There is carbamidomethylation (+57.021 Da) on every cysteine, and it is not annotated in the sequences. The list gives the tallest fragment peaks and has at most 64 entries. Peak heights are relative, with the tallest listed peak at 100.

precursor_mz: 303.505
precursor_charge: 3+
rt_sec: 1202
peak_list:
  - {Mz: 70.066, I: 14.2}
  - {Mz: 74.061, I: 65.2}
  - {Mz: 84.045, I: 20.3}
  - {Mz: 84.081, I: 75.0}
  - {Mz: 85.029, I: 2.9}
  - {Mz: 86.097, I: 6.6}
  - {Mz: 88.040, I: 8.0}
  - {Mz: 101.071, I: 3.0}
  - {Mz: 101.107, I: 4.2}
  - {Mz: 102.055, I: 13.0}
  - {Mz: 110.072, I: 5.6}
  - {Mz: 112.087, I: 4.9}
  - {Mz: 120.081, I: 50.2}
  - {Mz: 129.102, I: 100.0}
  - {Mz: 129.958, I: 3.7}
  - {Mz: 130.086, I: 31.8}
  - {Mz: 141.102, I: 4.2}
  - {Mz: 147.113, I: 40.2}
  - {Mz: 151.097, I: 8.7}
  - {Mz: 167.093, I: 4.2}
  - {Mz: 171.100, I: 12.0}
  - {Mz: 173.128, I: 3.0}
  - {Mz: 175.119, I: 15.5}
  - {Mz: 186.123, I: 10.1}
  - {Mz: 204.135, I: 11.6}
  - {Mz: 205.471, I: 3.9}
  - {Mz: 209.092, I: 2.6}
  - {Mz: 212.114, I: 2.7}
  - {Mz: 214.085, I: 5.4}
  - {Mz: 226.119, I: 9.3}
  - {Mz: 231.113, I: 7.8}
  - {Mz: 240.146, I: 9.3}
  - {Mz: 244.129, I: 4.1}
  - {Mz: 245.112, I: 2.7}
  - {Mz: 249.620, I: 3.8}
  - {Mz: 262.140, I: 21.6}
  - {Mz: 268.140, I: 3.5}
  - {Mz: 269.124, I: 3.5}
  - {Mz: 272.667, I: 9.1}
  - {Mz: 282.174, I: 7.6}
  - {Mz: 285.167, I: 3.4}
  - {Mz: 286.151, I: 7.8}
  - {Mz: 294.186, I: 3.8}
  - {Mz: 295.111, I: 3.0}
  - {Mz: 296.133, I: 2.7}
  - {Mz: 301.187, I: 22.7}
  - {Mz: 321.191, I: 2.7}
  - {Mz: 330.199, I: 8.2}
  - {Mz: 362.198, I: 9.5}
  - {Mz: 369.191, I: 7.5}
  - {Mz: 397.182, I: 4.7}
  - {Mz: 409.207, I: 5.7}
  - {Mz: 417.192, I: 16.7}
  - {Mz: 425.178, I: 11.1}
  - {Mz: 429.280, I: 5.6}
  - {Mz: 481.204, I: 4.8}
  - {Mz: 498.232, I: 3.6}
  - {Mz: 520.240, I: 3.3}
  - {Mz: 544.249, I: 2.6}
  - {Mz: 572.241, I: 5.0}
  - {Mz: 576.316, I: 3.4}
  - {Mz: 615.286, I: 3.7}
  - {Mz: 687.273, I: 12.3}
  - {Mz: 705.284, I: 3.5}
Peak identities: 147.113 -> y1, 74.061 -> y1++, 204.135 -> y2, 301.187 -> y3, 151.097 -> y3++, 429.280 -> y4, 576.316 -> y5, 362.198 -> y6++, 186.123 -> b2, 129.102 -> y1-H2O, 130.086 -> y1-NH3, 330.199 -> y6-CH4SO++, 282.174 -> precursor-CH4SO+++, 70.066 -> imm P, 84.081 -> imm K-NH3, 101.107 -> imm K, 120.081 -> imm F
Suggested sequence: GKFM[+15.9949]KPGK (confident)
Chemical formula: C41H69N11O10S | Matched intensity: 61% | Cleavages seen: 6 of 7 | Protein match: Large ribosomal subunit protein eL27 (RPL27, P61353) | Location: 2-9 | Protein's organism: Homo sapiens | Measured neutral mass: 907.493 Da

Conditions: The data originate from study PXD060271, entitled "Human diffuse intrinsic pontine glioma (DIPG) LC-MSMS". The sample was obtained from Homo sapiens. Sample details: material: cells; extract: anti-Flag immunoprecipitation. enzyme=trypsin. Precursors were fragmented using HCD; instrument: Q Exactive HF.